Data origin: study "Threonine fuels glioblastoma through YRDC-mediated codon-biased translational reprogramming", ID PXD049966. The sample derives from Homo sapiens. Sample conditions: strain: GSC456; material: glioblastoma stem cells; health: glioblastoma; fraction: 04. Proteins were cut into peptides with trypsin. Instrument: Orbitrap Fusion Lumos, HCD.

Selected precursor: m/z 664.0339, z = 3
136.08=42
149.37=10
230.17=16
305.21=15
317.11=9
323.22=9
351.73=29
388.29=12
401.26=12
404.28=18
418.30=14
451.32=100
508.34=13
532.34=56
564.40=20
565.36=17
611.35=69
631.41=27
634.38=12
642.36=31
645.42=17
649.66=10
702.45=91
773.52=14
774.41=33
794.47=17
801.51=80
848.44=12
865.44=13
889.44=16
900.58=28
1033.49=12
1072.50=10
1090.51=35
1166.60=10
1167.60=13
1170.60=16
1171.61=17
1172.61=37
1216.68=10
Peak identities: y1 +K(tmtpro) = 451.32, y2 +C(cam) = 611.35, y3 +Y = 774.41, y4 +D = 889.44, y6 +GS = 1033.49, y7 +G = 1090.51, b1 +(tmtpro)-V = 404.28, b2 +Q = 532.34, b3 +I = 645.42, b4 +G = 702.45, b5 +V = 801.51, b6 +V = 900.58, b10 = 1216.68, y7-H2O = 1072.50, a5 = 773.52, int(GGSD) = 317.11, Y immonium = 136.08, cleaved tag = 305.21
Sequence: (tmtpro)-VQIGVVGGSDYC(cam)K(tmtpro), probability 99%
Modified residues: a TMTpro tag on the N-terminus, carbamidomethylation on C12 and a TMTpro tag on K13
Theoretical neutral mass: 1989.0850 Da
Bond coverage: 11 of 12
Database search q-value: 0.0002
Protein: Phosphomannomutase 1 (PMM1, Q92871)
Protein positions: 46-58
Organism: Homo sapiens
Order not fixed by the main ion series: G8-S9